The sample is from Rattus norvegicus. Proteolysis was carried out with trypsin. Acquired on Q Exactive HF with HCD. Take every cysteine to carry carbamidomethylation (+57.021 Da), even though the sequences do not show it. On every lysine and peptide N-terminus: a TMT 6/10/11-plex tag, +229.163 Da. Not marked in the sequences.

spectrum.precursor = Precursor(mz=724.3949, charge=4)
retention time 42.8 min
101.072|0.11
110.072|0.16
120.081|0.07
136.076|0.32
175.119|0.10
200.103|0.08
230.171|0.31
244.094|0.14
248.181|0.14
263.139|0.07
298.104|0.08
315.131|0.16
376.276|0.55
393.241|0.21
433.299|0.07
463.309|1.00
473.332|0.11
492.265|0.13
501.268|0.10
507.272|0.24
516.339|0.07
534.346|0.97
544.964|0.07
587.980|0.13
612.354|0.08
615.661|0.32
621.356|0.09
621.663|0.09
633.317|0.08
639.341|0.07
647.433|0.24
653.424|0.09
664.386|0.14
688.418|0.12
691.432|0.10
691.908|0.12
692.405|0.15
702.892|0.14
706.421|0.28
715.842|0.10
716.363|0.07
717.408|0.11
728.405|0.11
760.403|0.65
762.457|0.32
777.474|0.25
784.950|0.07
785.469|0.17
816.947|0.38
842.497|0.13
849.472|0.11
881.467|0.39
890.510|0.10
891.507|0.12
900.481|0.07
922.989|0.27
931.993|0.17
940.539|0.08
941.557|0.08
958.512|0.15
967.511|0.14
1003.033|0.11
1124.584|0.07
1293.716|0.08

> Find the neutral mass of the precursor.
2893.550 Da [(m/z − 1.00728) × 4].

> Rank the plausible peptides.
1. KHELM[Oxidation]QYDLETAAQDLASK, confident

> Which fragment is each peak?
[(101.07, "immonium Q"), (110.07, "immonium H"), (136.08, "immonium Y"), (200.10, "internal-AQ"), (230.17, "intact tag"), (244.09, "internal-QD"), (315.13, "internal-AQD"), (376.28, "y1"), (463.31, "y2"), (507.27, "b8³⁺"), (516.34, "y3-H2O"), (534.35, "y3"), (544.96, "b9³⁺"), (587.98, "b10³⁺"), (612.35, "b6-H2O²⁺"), (621.36, "b6²⁺"), (621.66, "b11³⁺"), (647.43, "y4"), (702.89, "b7²⁺"), (760.40, "b8²⁺"), (762.46, "y5"), (816.95, "b9²⁺"), (881.47, "b10²⁺"), (890.51, "y6"), (891.51, "y6 13C"), (922.99, "b11-H2O²⁺"), (931.99, "b11²⁺"), (958.51, "b12-H2O²⁺"), (967.51, "b12²⁺"), (1003.03, "b13²⁺"), (1124.58, "b15²⁺")]

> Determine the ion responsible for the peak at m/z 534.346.
You are looking at y3 at m/z 534.346, which corresponds to the last 3 residues (ASK), charge 1+.

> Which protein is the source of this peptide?
Sorting nexin-4 (Snx4, A0A8I6AAD8), residues 320 to 338 (not unique: other genes encoding it, 1).

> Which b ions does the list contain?
b6, b7, b8, b9, b10, b11, b12, b13 and b15.